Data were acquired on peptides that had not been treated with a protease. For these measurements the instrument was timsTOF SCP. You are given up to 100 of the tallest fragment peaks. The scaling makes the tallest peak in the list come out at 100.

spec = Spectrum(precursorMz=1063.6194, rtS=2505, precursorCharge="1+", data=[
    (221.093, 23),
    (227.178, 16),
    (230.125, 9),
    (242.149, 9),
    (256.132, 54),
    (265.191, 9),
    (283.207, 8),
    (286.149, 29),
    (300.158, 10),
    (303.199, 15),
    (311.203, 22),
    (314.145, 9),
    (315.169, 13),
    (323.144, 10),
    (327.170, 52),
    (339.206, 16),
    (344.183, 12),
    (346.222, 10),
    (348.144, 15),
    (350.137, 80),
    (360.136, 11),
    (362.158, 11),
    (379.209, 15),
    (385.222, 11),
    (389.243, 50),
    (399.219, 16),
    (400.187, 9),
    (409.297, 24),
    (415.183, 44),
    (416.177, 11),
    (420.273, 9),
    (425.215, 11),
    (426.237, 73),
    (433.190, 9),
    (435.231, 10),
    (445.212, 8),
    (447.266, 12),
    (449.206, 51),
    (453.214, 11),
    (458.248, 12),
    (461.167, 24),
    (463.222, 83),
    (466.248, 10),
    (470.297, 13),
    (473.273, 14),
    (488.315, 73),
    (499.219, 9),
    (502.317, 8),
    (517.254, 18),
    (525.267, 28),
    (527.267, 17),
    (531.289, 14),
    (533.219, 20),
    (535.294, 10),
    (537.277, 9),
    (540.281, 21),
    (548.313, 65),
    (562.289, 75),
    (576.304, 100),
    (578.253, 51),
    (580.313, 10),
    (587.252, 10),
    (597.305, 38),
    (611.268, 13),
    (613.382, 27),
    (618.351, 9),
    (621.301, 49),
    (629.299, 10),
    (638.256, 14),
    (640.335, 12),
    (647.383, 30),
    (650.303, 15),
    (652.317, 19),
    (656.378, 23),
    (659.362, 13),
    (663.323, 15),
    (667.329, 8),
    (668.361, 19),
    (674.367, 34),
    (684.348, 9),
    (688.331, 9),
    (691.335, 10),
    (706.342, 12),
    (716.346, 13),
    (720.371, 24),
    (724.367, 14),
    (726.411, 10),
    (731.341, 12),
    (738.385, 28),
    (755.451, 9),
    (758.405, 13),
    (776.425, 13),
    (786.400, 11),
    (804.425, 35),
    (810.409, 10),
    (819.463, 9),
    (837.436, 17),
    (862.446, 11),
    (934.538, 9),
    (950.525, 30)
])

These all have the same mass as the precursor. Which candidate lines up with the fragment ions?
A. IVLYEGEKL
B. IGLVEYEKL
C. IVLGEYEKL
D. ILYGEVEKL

D
Ion matches (b and y): 5 for A, 3 for B, 4 for C and 9 for D.

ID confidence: very high, 99%
Peak annotations: y3 (389.243), y4 (488.315), y6 (674.367), y7 (837.436), y8 (950.525), b2 (227.178), b4 (447.266), b5 (576.304), b7 (804.425), y4-H2O (470.297), y6-H2O (656.378), b7-H2O (786.400), a5 (548.313), a7 (776.425)